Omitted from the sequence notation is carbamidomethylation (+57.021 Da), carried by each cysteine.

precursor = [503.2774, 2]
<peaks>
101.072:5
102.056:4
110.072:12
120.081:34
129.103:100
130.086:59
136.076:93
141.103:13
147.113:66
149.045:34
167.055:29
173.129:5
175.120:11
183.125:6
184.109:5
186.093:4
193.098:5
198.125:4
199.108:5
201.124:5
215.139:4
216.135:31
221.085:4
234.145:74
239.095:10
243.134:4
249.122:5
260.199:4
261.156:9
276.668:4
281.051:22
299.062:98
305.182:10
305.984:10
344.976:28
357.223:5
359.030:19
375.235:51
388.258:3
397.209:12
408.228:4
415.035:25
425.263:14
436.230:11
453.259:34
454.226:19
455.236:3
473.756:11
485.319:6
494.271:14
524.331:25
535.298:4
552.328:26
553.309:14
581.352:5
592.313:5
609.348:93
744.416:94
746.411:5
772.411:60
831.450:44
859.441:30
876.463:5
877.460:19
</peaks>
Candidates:
1. (+26.02)-RGNVVGYSK (confidence 80%)
Peak identities:
ion	m/z
y(1)-18	129.103
y(1)-17	130.086
imm. Y	136.076
y(1)	147.113
b(1)	183.125
y(2)-18	216.135
y(2)	234.145
b(5)^2	276.668
b(6)^2	305.182
y(3)	397.209
a(4)	425.263
b(4)-17	436.230
b(4)	453.259
y(4)	454.226
precursor-18^2	494.271
a(5)	524.331
b(5)-17	535.298
b(5)	552.328
y(5)	553.309
a(6)	581.352
b(6)-17	592.313
b(6)	609.348
a(7)	744.416
b(7)	772.411
a(8)	831.450
b(8)	859.441

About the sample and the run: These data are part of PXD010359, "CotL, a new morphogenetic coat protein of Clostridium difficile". The biological material was derived from Clostridioides difficile 630. Sample details: strain: 630; material: spores; extract: total spore proteins, urea 8 M. Peptides were generated by digestion with trypsin. Instrument: Q Exactive HF, HCD.